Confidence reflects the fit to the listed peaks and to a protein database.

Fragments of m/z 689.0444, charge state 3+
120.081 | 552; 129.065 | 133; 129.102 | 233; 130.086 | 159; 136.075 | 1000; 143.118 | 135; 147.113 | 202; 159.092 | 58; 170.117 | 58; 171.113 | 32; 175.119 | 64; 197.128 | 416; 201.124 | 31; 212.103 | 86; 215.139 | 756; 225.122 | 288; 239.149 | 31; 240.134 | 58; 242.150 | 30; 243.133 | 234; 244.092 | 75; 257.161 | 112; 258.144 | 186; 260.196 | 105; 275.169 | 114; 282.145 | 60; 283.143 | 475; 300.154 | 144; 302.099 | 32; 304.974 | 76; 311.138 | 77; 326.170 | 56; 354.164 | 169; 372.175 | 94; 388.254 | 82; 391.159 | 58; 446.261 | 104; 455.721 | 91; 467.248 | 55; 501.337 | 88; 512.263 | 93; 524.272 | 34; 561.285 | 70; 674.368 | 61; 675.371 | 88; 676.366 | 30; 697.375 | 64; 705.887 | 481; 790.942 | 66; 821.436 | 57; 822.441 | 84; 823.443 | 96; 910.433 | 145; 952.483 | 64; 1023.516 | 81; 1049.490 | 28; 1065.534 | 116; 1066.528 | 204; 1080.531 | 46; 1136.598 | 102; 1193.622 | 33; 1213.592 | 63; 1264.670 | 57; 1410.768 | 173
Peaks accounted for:
mz,ion
129.102,y1-H2O
130.086,y1-NH3
147.113,y1
215.139,a2
225.122,b2-H2O
243.133,b2
257.161,y2-H2O
258.144,y2-NH3
275.169,y2
282.145,int EIG-H2O
300.154,int EIG
354.164,b3-H2O
372.175,b3
388.254,y3
467.248,b4-H2O
501.337,y4
524.272,b5-H2O
697.375,y12-NH3^2
705.887,y12^2
790.942,y14^2
1410.768,y12
Interpretation: EIEIGIPNAQDRLDILQK
Match confidence: high, 90%
Modifications: none; Monoisotopic mass: 2064.1215 Da; Precursor error: -4.9 ppm; Matched intensity: 41%; Bonds covered: 8 of 17
Probably mixed in: YFNEFLDGELK, charge 2, m/z 687.83; its peaks: y2 260.196, b2 311.138, y4 446.261, y5 561.285, y6 674.368, y7 821.436

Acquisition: Organism: Mus musculus. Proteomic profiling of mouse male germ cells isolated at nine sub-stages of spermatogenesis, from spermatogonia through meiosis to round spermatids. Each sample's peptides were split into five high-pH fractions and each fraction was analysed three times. Sample details: material: male germ cells; fraction: fraction 2. The digestion used trypsin. Setup: Q Exactive HF, HCD.